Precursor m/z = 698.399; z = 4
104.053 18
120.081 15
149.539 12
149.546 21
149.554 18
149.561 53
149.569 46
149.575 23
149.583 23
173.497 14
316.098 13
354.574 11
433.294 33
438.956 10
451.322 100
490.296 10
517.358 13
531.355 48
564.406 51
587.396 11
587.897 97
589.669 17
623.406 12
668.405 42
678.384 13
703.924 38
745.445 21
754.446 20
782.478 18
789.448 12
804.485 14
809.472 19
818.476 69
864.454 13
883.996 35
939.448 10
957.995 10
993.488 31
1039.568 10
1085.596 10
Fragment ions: -
ID: unknown
Precursor neutral mass: 2789.567 Da

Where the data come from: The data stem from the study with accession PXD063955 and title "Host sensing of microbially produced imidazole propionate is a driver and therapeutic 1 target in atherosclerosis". The sample derives from Mus musculus. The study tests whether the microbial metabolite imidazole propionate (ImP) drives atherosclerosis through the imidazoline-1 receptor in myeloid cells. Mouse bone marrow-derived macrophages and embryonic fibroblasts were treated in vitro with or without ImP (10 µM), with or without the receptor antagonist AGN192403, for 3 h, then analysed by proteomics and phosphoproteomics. The digestion used trypsin. Tandem mass spectra were obtained on Orbitrap Fusion by means of HCD fragmentation.